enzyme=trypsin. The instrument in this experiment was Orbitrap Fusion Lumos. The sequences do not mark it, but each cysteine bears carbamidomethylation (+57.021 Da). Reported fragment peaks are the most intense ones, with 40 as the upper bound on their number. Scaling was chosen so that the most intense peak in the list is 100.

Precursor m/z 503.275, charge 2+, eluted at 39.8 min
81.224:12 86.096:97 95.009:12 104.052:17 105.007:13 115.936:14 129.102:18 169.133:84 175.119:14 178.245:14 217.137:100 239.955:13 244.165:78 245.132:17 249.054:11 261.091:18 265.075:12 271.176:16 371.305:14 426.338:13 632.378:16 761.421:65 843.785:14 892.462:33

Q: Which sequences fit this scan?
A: IMEAFGLPK
Est. probability: 0.99
Next best: none in contention

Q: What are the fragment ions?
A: {"217.137": "a2", "86.096": "imm. L/I", "244.165": "y2", "761.421": "y7", "892.462": "y8", "261.091": "internal ME", "129.102": "y1-H2O", "104.052": "imm. M", "245.132": "b2", "632.378": "y6"}

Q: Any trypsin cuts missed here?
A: None were missed.